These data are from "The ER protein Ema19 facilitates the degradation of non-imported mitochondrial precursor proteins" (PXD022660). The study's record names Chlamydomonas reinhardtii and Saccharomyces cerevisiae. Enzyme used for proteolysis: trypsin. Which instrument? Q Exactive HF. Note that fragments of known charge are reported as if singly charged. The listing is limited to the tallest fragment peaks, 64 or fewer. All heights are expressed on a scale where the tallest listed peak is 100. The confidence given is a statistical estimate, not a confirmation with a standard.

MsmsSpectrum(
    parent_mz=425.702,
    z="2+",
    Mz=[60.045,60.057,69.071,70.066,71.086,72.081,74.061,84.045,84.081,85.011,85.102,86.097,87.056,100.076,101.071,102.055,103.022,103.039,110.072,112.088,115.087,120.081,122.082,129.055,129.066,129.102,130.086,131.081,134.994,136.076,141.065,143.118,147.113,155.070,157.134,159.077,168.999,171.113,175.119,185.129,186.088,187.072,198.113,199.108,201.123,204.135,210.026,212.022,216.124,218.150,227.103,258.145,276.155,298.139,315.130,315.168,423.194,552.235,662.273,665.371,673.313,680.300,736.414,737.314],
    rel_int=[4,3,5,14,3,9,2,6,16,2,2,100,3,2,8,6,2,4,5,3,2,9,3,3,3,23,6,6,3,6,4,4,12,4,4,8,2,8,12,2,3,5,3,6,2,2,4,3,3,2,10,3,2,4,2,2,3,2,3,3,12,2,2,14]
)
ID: IGQEM(+15.99)EK (almost certain)
Elemental formula: C34H59N9O14S
Monoisotopic mass: 849.3902 Da
Intensity explained: 55%
Cleavages seen: 6 of 6
Taxon: Saccharomyces cerevisiae
Observed mass: 849.389 Da
Order not fixed by the main ion series: none
Assignments: 86.097 = imm(L/I), 129.102 = y1-H2O, 84.081 = imm(K-NH3), 737.314 = y6, 147.113 = y1, 673.313 = y6-CH4SO, 171.113 = b2, 101.071 = imm(Q), 130.086 = y1-NH3, 84.045 = imm(E-H2O), 102.055 = imm(E), 143.118 = a2, 423.194 = y3, 662.273 = y5-H2O, 258.145 = y2-H2O, 552.235 = y4, 276.155 = y2, 315.130 = internal GQE, 680.300 = y5